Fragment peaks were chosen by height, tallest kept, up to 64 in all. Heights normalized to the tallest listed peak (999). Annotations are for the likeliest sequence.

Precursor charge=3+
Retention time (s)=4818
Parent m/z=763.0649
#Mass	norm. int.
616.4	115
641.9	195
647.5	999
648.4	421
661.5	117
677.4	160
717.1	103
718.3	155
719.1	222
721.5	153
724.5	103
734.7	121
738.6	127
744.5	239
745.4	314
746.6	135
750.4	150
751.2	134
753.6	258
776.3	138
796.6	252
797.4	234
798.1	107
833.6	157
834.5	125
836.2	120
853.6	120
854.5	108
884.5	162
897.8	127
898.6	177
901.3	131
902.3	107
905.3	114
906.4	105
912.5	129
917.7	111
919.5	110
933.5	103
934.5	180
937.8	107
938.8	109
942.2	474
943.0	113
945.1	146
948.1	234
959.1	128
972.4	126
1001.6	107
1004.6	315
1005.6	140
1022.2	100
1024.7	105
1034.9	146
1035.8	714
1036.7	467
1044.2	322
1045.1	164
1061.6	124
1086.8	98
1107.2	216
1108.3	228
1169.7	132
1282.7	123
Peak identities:
934.5  y8
1169.7  b11
1282.7  b12
641.9  b12²⁺
677.4  b13²⁺
912.5  b17²⁺
948.1  b18²⁺
1004.6  b19²⁺
1061.6  b20²⁺
Possible sequences: {"LSVGIENVEDLIADLNQALNF": 0.60}

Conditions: Species of origin: Clostridioides difficile 630. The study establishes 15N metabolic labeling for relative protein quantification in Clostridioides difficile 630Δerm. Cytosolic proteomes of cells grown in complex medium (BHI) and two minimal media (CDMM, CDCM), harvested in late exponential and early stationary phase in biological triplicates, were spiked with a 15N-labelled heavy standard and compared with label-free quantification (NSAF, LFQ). Conditions of this sample: strain: 630Δerm; material: cells; extract: cytosolic protein fraction; medium: brain heart infusion (BHI) complex medium; time: late exponential phase; internal standard: 15N-labelled cells grown on 15N-CDCM. Digestion was done with trypsin. The mass spectrometer used was LTQ Orbitrap Velos, with CID as the fragmentation method. Low-resolution MS/MS; allow 0.5 m/z on fragment masses.